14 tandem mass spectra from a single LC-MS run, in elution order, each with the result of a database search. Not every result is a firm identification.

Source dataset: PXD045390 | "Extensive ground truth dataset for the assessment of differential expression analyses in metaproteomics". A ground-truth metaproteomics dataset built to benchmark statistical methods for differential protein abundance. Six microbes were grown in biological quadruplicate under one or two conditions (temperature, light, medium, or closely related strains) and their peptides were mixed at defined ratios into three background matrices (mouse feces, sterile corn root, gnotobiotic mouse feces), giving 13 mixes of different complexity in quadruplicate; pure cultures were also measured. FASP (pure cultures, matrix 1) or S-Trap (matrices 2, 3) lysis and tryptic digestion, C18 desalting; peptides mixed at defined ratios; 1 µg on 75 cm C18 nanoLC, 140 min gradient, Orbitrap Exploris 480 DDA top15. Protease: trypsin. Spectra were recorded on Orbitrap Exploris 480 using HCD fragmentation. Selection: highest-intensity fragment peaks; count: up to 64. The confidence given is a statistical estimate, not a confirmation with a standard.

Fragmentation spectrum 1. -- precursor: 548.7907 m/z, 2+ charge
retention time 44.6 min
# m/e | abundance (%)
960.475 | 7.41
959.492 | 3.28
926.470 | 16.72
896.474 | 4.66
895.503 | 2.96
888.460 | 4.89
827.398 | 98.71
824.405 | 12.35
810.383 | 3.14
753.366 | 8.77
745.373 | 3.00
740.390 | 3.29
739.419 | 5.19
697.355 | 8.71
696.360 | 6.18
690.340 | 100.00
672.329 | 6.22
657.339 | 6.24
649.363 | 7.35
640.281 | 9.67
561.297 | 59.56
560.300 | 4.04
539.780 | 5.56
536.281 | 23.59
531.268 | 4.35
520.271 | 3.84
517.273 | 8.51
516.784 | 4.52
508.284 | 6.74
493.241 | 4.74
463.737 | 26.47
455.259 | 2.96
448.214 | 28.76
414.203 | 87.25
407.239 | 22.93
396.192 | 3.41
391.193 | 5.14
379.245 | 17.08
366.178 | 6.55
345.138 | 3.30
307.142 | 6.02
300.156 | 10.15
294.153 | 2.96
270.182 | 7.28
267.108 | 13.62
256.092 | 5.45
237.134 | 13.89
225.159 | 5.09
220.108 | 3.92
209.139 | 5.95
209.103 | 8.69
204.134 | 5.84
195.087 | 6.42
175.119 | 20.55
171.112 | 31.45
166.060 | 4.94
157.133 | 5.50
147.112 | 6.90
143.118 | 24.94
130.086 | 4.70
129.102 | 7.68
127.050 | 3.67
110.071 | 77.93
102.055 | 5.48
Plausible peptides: {"GLVHELGSER": "99%"}
Mass error: -0.4 ppm | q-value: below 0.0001
Fragment assignments:
102.06	E immonium
110.07	H immonium
143.12	a2
171.11	b2
175.12	y1
209.14	internal VH-CO
237.13	internal VH
267.11	internal HE
270.18	b3
300.16	internal ELG
366.18	internal VHE
379.25	a4
391.19	y3
407.24	b4
414.20	y7²⁺
448.21	y4
463.74	y8²⁺
508.28	a5
536.28	b5
539.78	precursor-H2O²⁺
561.30	y5
649.36	b6
672.33	y6-H2O
690.34	y6
827.40	y7
926.47	y8
Another precursor seems to contribute: GSEALM[+15.9949]SVC[+57.0215]K/2 at m/z 549.25, with y1 147.11, y2 307.14, b4 345.14, y4 493.24, y5 640.28, y6 753.37

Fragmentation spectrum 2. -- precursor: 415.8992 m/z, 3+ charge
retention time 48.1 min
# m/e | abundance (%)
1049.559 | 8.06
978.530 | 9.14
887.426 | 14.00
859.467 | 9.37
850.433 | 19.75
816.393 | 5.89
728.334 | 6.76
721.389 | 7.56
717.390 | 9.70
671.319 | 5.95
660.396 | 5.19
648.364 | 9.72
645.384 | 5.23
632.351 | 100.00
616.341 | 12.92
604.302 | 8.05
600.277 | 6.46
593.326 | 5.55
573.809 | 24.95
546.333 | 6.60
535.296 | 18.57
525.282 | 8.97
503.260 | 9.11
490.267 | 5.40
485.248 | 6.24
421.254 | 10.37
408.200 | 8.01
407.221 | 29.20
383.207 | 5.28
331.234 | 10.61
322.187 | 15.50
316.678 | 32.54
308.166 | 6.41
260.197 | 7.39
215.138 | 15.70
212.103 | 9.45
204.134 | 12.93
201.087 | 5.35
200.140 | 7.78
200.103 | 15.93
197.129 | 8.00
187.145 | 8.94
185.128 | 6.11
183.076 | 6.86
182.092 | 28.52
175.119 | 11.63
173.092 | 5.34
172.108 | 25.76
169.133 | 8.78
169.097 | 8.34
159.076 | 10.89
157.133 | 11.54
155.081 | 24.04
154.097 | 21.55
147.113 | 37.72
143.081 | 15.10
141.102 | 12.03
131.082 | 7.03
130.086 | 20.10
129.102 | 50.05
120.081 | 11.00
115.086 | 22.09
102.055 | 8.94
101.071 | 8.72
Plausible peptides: {"VPAKEQFDAIK": "99%"}
Mass error: -0.6 ppm | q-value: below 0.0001
Fragment assignments:
101.07	Q immonium
102.06	E immonium
120.08	F immonium
129.10	y1-H2O
130.09	y1-NH3
147.11	y1
169.13	a2
197.13	b2
260.20	y2
331.23	y3
525.28	y9²⁺
573.81	y10²⁺
593.33	y5
721.39	y6
850.43	y7
978.53	y8
1049.56	y9
Another precursor seems to contribute: TGADFYR/2 at m/z 415.19, with b2 159.08, y1 175.12, y3 485.25, y4 600.28, y5 671.32, y6 728.33

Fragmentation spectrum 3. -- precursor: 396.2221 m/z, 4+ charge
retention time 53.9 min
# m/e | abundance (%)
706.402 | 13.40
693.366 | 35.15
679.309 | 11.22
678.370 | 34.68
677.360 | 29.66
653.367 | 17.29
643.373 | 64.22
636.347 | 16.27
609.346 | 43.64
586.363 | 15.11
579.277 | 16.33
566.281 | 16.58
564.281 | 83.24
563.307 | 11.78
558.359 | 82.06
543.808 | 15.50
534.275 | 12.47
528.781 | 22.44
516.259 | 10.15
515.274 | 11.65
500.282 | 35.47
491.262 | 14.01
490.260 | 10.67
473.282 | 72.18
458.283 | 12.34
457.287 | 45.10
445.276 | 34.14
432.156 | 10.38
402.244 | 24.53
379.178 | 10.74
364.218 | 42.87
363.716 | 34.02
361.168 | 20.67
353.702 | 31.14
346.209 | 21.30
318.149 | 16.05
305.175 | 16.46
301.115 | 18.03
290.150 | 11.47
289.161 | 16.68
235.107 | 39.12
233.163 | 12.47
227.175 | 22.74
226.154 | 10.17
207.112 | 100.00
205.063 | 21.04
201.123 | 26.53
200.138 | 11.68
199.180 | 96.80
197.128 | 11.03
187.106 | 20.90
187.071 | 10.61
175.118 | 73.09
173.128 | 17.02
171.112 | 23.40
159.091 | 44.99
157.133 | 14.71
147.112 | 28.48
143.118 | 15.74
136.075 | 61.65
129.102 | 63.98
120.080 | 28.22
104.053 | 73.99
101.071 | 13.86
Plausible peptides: {"LKEIYQTPPSLHR": "90%"}
Mass error: -5.2 ppm | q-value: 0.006
Fragment assignments:
101.07	Q immonium
136.08	Y immonium
175.12	y1
305.18	y5²⁺
353.70	y6²⁺
609.35	y5
706.40	y6

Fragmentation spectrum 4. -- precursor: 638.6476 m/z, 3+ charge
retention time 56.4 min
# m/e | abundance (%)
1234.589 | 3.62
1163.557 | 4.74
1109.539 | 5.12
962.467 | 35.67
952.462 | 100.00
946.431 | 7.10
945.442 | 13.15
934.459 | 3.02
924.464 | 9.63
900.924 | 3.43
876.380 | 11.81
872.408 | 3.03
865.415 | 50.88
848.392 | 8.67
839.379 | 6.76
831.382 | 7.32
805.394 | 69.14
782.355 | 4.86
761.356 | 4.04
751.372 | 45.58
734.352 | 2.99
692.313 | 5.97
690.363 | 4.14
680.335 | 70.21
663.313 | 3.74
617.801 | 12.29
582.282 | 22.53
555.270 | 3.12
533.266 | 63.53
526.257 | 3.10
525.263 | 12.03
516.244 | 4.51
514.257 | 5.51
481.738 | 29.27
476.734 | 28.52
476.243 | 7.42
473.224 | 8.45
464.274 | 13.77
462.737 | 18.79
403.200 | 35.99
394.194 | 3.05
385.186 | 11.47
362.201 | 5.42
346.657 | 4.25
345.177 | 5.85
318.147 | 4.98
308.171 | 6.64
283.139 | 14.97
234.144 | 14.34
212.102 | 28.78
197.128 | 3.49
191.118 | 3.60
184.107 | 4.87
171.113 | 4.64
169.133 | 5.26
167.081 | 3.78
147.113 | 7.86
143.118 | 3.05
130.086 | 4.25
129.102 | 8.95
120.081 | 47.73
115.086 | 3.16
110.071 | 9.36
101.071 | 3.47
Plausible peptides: {"LGHRPEDFPNAFGNQSK": "99%"}
Mass error: +1.5 ppm | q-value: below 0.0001
Fragment assignments:
101.07	Q immonium
110.07	H immonium
120.08	F immonium
129.10	y1-H2O
130.09	y1-NH3
143.12	a2
147.11	y1
171.11	b2
184.11	internal PN-CO
212.10	internal PN
234.14	y2
283.14	internal PNA
308.17	b3
345.18	y3-NH3
362.20	y3
394.19	b7-H2O²⁺
403.20	b7²⁺
464.27	b4
473.22	y9-NH3²⁺
476.24	y4
476.73	b8²⁺
481.74	y9²⁺
516.24	y5-NH3
525.26	b9²⁺
533.27	y5
555.27	y10²⁺
582.28	b10²⁺
617.80	b11²⁺
663.31	y6-NH3
680.34	y6
690.36	b6
734.35	y7-NH3
751.37	y7
805.39	b7
848.39	y8-NH3
865.42	y8
872.41	y15²⁺
900.92	y16²⁺
924.46	a8
934.46	b8-H2O
945.44	y9-NH3
952.46	b8
962.47	y9
1109.54	y10
1163.56	b10
1234.59	b11

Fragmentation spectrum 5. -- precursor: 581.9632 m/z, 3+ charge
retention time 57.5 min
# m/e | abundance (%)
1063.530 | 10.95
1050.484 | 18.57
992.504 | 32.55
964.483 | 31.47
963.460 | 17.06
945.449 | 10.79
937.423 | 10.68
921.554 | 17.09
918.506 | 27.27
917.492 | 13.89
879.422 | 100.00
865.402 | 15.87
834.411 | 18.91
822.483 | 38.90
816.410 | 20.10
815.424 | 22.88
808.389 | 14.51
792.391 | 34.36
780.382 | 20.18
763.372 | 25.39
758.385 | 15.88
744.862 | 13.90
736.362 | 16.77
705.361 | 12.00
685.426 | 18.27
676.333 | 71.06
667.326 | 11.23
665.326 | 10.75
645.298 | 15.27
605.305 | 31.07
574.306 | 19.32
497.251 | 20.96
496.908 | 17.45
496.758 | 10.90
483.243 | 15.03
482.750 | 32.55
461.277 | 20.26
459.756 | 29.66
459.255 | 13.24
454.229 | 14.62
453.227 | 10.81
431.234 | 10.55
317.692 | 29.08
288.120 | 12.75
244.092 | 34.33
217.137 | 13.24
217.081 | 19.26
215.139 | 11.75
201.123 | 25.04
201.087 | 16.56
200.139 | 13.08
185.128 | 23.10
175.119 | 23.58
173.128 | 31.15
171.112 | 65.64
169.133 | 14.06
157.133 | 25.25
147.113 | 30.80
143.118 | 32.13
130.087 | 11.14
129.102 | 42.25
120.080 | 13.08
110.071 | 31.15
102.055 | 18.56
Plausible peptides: {"LAAHGLTDESDGVFRR": "90%"}
Mass error: -1.3 ppm | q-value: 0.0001
Fragment assignments:
102.06	E immonium
110.07	H immonium
120.08	F immonium
157.13	a2
175.12	y1
185.13	b2
317.69	y5²⁺
483.24	y8²⁺
496.91	y13³⁺
667.33	y12-H2O²⁺
676.33	y12²⁺
744.86	y13²⁺
780.38	y14²⁺

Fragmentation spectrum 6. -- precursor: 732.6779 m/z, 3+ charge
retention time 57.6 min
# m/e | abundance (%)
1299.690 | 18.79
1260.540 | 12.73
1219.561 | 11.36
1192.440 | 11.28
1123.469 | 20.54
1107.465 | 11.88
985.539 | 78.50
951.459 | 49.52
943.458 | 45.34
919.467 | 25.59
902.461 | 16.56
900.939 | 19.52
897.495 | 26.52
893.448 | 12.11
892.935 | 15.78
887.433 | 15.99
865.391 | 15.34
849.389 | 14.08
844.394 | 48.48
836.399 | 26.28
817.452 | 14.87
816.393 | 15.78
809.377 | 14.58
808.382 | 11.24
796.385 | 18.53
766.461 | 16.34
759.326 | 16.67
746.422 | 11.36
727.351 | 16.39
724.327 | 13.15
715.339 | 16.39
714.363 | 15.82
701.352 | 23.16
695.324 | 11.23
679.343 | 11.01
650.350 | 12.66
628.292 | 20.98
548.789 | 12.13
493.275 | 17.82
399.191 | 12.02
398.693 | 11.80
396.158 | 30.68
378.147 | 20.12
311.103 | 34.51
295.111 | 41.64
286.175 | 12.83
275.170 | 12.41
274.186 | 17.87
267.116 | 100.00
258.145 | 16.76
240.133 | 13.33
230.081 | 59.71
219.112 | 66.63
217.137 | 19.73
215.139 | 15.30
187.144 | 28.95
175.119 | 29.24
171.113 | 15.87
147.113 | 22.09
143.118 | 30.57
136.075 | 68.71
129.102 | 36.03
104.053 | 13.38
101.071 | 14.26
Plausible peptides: {"YMTIAVEKHEEGPSAM[+15.9949]MQK": "50%", "YMTIAVEKHEEGPSAMM[+15.9949]QK": "45%"}
The site of the modification is ambiguous.
Fragment assignments for the leading candidate:
101.07	Q immonium
104.05	M immonium
129.10	y1-H2O
136.08	Y immonium
147.11	y1
258.15	y2-NH3
267.12	a2
275.17	y2
286.18	internal TIA
295.11	b2
378.15	b3-H2O
396.16	b3
679.34	b6
759.33	y13²⁺
808.38	b7
844.39	y15²⁺
865.39	y8
900.94	y16²⁺
919.47	b8-NH3
951.46	y17²⁺
1123.47	y10
1260.54	y11

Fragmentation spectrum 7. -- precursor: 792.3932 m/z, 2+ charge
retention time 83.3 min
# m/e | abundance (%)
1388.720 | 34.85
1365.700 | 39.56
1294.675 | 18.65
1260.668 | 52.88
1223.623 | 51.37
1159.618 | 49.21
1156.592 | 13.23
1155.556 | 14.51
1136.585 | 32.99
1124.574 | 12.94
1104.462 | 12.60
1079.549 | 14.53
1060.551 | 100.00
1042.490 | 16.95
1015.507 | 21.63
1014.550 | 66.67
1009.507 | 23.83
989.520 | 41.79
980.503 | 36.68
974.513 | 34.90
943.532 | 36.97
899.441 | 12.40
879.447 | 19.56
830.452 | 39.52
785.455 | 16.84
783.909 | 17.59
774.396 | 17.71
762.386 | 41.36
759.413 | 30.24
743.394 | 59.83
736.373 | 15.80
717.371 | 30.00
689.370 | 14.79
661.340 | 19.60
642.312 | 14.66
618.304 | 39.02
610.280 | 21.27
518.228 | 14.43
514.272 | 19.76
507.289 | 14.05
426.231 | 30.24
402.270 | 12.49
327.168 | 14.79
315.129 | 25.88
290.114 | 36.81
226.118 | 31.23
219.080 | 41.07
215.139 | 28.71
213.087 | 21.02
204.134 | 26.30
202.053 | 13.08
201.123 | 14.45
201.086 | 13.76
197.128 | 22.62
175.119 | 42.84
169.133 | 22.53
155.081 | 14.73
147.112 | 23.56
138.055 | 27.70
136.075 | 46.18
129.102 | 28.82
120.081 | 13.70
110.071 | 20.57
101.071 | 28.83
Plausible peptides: {"AM[+15.9949]AASGVTYAEIIDR": "99%"}
Mass error: +3.6 ppm | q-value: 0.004
Fragment assignments:
136.08	Y immonium
155.08	b2-CH4SO
175.12	y1
219.08	b2
226.12	b3-CH4SO
290.11	b3
879.45	y7
980.50	y8
1136.59	y10
1223.62	y11
1294.68	y12
1365.70	y13

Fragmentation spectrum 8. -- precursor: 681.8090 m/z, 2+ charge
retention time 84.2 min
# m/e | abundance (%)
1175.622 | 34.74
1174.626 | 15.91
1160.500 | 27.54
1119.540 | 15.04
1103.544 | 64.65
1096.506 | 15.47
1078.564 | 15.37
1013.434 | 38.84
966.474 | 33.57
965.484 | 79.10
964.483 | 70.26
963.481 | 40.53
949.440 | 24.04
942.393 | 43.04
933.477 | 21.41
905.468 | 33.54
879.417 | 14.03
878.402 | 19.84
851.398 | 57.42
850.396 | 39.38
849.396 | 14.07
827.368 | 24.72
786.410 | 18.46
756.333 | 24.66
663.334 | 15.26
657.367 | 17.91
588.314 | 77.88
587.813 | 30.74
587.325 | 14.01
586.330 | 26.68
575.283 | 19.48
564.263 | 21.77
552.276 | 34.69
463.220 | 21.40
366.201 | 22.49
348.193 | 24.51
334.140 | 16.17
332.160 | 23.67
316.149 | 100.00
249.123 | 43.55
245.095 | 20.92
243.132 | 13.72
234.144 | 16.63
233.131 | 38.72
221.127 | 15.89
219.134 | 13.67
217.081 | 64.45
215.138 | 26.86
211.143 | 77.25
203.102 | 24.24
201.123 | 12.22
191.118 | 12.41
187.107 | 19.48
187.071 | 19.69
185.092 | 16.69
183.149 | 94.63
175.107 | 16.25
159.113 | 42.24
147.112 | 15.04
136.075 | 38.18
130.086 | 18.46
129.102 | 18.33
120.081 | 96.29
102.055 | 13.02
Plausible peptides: {"TTFADAFM[+15.9949]TADR": "90%"}
Mass error: +8.3 ppm | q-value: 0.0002
Fragment assignments:
120.08	F immonium
175.11	a2
185.09	b2-H2O
203.10	b2
332.16	b3-H2O
756.33	y6
827.37	y7
878.40	y8-CH4SO
942.39	y8
949.44	y9-CH4SO
1013.43	y9
1096.51	y10-CH4SO
1160.50	y10

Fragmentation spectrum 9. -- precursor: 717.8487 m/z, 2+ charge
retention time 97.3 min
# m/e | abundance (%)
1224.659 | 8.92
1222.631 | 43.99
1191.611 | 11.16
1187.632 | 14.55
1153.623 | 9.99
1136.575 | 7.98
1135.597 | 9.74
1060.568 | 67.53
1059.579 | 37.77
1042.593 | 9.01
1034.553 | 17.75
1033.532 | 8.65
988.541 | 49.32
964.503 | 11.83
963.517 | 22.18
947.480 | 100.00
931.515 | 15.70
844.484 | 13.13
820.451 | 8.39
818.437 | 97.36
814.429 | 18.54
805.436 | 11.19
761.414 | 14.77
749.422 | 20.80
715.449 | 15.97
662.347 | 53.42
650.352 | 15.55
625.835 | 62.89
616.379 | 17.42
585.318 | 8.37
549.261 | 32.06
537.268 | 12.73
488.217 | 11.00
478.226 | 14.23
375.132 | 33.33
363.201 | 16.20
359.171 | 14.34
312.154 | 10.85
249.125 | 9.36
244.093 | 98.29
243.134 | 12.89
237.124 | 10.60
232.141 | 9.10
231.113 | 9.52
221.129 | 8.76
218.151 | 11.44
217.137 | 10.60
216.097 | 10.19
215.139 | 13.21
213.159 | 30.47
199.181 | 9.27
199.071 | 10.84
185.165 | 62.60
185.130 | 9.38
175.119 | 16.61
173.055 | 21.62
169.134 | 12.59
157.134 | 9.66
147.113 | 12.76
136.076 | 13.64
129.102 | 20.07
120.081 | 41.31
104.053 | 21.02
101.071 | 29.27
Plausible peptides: {"DGAMLEGVIADTSR": "99%"}
Mass error: +0.6 ppm | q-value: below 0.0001
Fragment assignments:
104.05	M immonium
157.13	internal IA-CO
173.06	b2
175.12	y1
185.13	internal IA
185.17	internal VI-CO
213.16	internal VI
215.14	internal LE-CO
216.10	a3
243.13	internal LE
244.09	b3
363.20	y3
375.13	b4
478.23	y4
488.22	b5
549.26	y5
662.35	y6
761.41	y7
818.44	y8
947.48	y9
1060.57	y10
1191.61	y11

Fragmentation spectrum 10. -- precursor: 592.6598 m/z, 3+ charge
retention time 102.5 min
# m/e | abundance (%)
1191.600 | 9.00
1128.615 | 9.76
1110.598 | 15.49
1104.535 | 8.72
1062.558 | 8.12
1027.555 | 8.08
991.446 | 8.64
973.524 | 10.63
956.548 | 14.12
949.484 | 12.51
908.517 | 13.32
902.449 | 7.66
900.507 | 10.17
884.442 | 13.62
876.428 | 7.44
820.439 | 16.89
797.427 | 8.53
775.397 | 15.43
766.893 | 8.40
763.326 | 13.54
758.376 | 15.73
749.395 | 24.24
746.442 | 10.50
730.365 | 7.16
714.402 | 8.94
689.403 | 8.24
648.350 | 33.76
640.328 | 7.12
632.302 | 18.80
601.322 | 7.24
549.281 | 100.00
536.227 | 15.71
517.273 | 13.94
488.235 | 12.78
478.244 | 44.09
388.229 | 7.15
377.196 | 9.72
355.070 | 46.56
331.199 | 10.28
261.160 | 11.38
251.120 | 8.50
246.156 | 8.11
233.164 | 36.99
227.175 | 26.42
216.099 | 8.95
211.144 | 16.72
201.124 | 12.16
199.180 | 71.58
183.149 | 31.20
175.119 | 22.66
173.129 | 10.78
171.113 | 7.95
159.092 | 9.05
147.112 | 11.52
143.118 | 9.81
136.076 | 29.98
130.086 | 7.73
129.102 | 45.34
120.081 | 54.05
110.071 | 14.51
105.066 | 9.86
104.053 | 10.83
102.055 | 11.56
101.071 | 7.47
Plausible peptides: {"LITEKEIEATVATMAR": "99%"}
Mass error: +4.3 ppm | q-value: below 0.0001
Fragment assignments:
102.06	E immonium
104.05	M immonium
143.12	internal VA-CO
171.11	internal VA
173.13	internal TV-CO
175.12	y1
199.18	a2
201.12	internal TV
227.18	b2
246.16	y2
377.20	y3
478.24	y4
488.24	internal TEKE
549.28	y5
648.35	y6
714.40	b6
749.40	y7
775.40	y14²⁺
820.44	y8
949.48	y9
1062.56	y10
1110.60	b10-H2O
1128.62	b10
1191.60	y11
Another precursor seems to contribute: FLPDKAIDLMDEAAAR/3 at m/z 592.63, with b2 261.16, y4 388.23, y5 517.27, y6 632.30, y8 876.43, y9 991.45, y10 1104.54

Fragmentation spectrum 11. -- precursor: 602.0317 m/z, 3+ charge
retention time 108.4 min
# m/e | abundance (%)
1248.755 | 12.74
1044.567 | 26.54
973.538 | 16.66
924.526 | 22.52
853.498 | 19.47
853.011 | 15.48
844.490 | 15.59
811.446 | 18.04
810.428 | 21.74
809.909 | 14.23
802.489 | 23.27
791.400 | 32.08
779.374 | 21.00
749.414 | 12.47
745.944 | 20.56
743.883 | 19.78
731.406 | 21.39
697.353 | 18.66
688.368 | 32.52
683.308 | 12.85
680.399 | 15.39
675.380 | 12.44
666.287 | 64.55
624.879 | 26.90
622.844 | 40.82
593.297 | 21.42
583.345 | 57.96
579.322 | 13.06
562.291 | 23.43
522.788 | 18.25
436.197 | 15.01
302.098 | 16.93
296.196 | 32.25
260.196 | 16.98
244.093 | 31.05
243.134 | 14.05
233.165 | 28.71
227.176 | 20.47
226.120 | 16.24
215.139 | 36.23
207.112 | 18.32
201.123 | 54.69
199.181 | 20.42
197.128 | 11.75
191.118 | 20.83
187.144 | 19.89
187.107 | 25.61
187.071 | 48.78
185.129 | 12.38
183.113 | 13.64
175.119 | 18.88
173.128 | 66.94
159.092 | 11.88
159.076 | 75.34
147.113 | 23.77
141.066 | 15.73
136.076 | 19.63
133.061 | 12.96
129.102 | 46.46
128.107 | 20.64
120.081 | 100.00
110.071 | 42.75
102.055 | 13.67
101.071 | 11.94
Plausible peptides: {"VTILEPVKLEVPPELK": "99%"}
Mass error: -1.4 ppm | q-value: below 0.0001
Fragment assignments:
102.06	E immonium
129.10	y1-H2O
147.11	y1
173.13	a2
183.11	b2-H2O
201.12	b2
260.20	y2
296.20	b3-H2O
583.35	y5
624.88	y11²⁺
680.40	y12-H2O²⁺
745.94	y13²⁺
802.49	y14²⁺
811.45	y7
844.49	y15-NH3²⁺
853.01	y15²⁺
924.53	y8
1248.76	y11

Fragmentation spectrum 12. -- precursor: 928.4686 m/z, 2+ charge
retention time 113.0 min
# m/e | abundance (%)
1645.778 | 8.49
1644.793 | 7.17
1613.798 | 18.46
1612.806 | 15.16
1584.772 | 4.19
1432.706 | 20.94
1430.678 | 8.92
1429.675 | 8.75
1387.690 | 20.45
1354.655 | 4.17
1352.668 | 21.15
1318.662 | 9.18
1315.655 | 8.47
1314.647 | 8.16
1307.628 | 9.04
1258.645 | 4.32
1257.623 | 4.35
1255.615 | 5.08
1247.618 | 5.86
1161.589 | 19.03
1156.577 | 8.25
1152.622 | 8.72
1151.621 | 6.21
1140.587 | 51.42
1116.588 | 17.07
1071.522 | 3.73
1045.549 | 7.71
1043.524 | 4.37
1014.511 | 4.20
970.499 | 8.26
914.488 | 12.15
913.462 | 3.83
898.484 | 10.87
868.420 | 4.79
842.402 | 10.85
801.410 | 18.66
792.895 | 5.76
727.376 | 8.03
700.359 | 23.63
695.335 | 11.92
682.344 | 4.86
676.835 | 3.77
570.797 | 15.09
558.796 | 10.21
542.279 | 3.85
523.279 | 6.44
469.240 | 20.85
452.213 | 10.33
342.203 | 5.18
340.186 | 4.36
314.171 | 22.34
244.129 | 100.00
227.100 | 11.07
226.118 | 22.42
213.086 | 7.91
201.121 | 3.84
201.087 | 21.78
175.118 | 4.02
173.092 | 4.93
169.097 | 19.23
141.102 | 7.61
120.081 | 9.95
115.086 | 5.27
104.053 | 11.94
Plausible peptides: {"AEILDGTWKFPEPQPAG": "99%"}
Mass error: +4.0 ppm | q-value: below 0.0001
Fragment assignments:
120.08	F immonium
141.10	internal PA-CO
169.10	internal PA
173.09	a2
201.09	b2
226.12	y3-H2O
227.10	internal PE
244.13	y3
314.17	b3
342.20	internal ILD
452.21	y5-NH3
469.24	y5
542.28	b5
682.34	b7-H2O
695.34	y7
842.40	y8
868.42	b8-H2O
970.50	y9
1156.58	y10
1161.59	b10
1257.62	y11
1258.65	b11
1314.65	y12
1315.66	y12+i
1387.69	b12
1429.68	y13
1430.68	y13+i
1612.81	b14
1613.80	b14+i
Another precursor seems to contribute: SMAERPIIFAMANPDPEITPEEVAR/3 at m/z 928.80, with y1 175.12, y6 700.36, y7 801.41, b8 898.48, y8 914.49, b9 1045.55, b10 1116.59, y10 1140.59, b11 1247.62, y11 1255.62, b12 1318.66, y12 1352.67, b13 1432.71, b15 1644.79

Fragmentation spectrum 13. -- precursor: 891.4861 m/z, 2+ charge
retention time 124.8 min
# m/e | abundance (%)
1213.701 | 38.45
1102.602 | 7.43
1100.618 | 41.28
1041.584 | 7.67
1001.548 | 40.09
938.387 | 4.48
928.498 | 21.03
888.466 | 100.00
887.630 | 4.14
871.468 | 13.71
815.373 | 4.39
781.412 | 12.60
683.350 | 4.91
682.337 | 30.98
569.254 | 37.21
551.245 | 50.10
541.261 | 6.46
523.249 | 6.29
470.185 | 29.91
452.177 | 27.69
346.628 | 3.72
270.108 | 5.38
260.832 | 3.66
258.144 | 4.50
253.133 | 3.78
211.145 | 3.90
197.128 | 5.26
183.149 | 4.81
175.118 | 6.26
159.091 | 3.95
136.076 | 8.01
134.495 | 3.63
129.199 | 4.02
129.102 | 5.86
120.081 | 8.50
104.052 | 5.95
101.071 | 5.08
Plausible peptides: {"[-17.0265]-QAADTVIVIPNQNLFR": "90%"}
Mass error: +5.9 ppm | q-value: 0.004
Fragment assignments:
101.07	Q immonium
120.08	F immonium
175.12	y1
183.15	internal IP-CO
211.15	internal IP
452.18	b5-H2O
470.19	b5
541.26	a6
551.25	b6-H2O
569.25	b6
682.34	b7
781.41	b8
888.47	y7
1001.55	y8
1100.62	y9
1213.70	y10

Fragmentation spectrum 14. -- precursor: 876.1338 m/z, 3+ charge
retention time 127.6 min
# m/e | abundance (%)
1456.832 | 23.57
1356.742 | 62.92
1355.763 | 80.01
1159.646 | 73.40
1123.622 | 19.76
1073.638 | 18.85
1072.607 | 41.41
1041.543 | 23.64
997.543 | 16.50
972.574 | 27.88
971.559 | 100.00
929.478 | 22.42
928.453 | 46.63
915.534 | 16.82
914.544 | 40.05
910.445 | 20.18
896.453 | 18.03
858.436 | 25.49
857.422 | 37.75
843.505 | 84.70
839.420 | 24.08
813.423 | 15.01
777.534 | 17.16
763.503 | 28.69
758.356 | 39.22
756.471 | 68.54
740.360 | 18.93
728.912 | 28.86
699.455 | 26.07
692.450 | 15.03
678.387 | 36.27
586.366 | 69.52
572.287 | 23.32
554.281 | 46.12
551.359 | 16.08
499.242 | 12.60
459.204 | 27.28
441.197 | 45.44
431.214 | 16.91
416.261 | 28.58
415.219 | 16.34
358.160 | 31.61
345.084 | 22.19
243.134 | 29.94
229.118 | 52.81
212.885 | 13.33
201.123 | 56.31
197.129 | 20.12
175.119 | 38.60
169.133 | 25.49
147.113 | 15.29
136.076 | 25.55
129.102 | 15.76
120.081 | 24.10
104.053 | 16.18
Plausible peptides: {"DLETLGEVALETPVSTGASGLGLGLAR": "99%"}
Mass error: -2.5 ppm | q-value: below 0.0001
Fragment assignments:
169.13	internal PV-CO
175.12	y1
197.13	internal PV
201.12	a2
229.12	b2
243.13	internal LE
358.16	b3
415.22	internal ALET
416.26	y4
431.21	a4
441.20	b4-H2O
459.20	b4
554.28	b5-H2O
572.29	b5
586.37	y6
678.39	y15²⁺
699.46	y7
728.91	y16²⁺
756.47	y8
758.36	b7
839.42	b8-H2O
843.51	y9
857.42	b8
910.45	b9-H2O
914.54	y10
928.45	b9
971.56	y11
1041.54	b10
1072.61	y12
1159.65	y13
1355.76	y15
1456.83	y16